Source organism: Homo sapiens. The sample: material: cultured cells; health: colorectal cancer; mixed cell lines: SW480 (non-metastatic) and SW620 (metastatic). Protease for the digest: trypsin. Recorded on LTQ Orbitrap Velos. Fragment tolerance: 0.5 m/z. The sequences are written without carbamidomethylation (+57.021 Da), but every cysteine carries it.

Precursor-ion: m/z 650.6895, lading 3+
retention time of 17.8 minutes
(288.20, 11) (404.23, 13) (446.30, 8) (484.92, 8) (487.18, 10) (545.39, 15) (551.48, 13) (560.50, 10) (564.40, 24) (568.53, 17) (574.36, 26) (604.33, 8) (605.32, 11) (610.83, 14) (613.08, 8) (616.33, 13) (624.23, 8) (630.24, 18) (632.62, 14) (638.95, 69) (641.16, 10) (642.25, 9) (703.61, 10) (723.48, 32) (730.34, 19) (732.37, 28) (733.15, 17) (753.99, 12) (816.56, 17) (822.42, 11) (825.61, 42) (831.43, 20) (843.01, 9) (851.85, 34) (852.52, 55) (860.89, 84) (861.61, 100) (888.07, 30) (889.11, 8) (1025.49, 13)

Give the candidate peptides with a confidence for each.
1. TKASVHTLSGHTNAVATVR	99%

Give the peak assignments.
446.30 y4+, 545.39 y5+, 616.33 y6+, 730.34 y7+, 831.43 y8+, 484.92 y9++, 1025.49 y10+, 732.37 y14++, 825.61 y16++, 860.89 y17++, 574.36 y17+++, 487.18 b5+, 624.23 b6+, 560.50 b11++, 610.83 b12++, 703.61 b14++, 604.33 y12-H2O++, 723.48 y14-H2O++, 816.56 y16-H2O++, 551.48 b11-H2O++

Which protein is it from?
Pleiotropic regulator 1 (PLRG1, O43660), residues 319 to 337.

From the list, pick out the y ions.
y4, y5, y6, y7, y8, y9, y10, y14, y16 and y17.

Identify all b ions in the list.
b5, b6, b11, b12 and b14.